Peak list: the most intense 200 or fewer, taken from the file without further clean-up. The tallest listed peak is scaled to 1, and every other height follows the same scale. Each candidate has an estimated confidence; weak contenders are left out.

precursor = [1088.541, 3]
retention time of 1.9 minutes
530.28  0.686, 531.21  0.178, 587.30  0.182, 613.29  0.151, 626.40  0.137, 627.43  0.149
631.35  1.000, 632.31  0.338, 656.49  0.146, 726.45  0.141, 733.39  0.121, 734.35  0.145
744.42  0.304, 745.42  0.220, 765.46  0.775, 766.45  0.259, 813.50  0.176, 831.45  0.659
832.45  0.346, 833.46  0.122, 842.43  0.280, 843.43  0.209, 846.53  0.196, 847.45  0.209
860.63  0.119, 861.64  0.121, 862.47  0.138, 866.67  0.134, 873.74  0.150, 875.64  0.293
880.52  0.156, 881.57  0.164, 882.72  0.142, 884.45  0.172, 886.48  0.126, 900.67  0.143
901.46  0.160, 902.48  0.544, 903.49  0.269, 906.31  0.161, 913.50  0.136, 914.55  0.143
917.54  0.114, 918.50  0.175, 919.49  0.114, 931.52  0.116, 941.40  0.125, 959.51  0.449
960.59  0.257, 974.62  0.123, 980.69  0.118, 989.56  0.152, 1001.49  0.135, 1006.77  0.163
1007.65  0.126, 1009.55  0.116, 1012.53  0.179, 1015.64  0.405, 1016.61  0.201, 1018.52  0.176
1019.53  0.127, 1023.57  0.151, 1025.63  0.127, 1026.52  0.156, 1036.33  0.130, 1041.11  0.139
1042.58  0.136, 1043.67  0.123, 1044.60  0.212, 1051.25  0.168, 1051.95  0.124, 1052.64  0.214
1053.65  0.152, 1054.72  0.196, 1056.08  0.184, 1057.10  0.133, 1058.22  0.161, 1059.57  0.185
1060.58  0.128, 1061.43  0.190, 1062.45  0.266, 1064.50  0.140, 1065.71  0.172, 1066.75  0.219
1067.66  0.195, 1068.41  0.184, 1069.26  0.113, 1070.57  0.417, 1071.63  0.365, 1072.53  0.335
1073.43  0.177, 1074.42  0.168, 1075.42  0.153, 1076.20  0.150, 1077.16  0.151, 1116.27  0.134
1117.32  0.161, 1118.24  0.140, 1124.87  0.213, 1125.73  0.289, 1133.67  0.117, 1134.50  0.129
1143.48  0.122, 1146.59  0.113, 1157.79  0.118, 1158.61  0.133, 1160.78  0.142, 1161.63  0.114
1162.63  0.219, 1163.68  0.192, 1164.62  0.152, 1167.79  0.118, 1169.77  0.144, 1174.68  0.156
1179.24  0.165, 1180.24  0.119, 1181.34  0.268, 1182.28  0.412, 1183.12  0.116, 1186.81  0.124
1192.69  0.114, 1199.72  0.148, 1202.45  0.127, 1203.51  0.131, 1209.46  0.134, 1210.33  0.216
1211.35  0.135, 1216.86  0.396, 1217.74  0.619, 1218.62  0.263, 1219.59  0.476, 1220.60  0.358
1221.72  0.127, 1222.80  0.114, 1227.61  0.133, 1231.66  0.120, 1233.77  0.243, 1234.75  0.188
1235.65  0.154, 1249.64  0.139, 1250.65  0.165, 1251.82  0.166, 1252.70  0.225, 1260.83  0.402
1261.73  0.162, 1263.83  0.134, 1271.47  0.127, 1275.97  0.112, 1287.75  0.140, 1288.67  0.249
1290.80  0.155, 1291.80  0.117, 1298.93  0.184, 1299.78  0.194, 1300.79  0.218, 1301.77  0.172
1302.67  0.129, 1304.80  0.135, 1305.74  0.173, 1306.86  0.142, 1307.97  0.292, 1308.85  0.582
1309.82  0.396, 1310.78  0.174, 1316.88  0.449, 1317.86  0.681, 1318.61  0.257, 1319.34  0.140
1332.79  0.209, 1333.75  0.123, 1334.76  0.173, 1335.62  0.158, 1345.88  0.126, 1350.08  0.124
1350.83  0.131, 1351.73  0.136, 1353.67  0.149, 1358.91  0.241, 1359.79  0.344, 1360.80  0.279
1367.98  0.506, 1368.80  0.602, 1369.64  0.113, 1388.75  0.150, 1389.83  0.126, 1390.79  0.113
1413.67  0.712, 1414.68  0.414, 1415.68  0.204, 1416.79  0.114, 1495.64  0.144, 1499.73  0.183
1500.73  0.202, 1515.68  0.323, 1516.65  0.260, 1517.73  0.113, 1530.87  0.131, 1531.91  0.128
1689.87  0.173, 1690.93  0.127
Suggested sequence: FFAQYGVTTTHFVPSM[Dioxidation]LAAFIASLTPASAGK [0.35]
Matched peaks: y7+ (631.35); y6+ (530.28); y9+ (831.45); y10+ (902.48); b25++ (1367.98); y11+ (1015.64); b23++ (1260.83); y9+ iso1 (832.45); y7+ iso1 (632.31); y8+ (744.42); b15++ (842.43); y10+ iso1 (903.49); y13+ (1233.77); y12+ (1162.63); b13+ iso1 (1500.73); y11+ iso1 (1016.61); y12+ iso1 (1163.68); y13+ iso1 (1234.75); b13+ (1499.73); y6+ iso1 (531.21); y8-H2O+ (726.45); y14+ (1304.80); b29++ (1530.87); b17++ (980.69)

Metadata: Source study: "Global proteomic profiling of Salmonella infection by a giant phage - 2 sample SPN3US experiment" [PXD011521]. Enzymatic digestion was performed using trypsin. What were the spectra measured on? LTQ Orbitrap Velos. Fragment masses are of low resolution, good to about 0.5 m/z.